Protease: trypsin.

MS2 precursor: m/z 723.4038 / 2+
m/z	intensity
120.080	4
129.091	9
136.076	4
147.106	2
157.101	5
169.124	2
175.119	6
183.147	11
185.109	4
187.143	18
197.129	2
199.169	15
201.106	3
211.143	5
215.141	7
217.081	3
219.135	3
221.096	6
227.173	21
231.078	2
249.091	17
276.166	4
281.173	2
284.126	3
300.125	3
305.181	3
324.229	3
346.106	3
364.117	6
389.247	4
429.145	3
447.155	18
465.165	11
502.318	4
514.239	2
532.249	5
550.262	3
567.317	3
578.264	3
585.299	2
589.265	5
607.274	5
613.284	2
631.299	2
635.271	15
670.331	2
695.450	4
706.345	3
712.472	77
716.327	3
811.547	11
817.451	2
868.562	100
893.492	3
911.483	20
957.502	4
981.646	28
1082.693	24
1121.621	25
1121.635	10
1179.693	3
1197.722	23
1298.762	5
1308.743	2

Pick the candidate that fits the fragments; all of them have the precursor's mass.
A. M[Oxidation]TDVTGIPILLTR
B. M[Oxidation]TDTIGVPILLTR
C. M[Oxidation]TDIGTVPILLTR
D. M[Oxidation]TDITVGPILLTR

Final answer: B, M[Oxidation]TDTIGVPILLTR.

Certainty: very high
Ions assigned: 175.119 [y1], 276.166 [y2], 389.247 [y3], 712.472 [y6], 811.547 [y7], 868.562 [y8], 981.646 [y9], 1082.693 [y10], 1197.722 [y11], 1298.762 [y12], 249.091 [b2], 364.117 [b3], 465.165 [b4], 635.271 [b6], 695.450 [y6-NH3], 231.078 [b2-H2O], 346.106 [b3-H2O], 447.155 [b4-H2O], 716.327 [b7-H2O], 221.096 [a2], 607.274 [a6], 183.147 [internal-PI-CO], 187.143 [internal-TI-CO], 197.129 [internal-VP], 211.143 [internal-PI], 215.141 [internal-TI], 217.081 [internal-TD], 227.173 [internal-IL], 324.229 [internal-PIL]